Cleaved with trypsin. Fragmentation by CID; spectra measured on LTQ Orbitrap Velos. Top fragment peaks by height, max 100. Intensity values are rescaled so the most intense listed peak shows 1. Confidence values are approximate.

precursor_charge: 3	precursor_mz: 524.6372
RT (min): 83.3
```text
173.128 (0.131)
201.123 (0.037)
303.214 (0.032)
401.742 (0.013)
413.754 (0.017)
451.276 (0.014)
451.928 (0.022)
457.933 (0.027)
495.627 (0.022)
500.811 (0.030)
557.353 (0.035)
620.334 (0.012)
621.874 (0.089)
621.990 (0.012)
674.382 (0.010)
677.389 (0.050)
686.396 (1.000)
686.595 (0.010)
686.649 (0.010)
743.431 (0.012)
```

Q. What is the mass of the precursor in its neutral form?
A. 1570.890 Da, obtained as 3 × (m/z − 1.00728).

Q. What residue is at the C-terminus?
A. Arginine [R].

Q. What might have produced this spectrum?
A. {"SIEELVVKELEKR": "99%"}

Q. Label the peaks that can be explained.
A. y11^2 686.396, a2 173.128, y10^2 621.874, y11-H2O^2 677.389, b2 201.123, y9^2 557.353, y2 303.214, y8^2 500.811, y11^3 457.933, y12^3 495.627, y7^2 451.276, y6^2 401.742, y5 674.382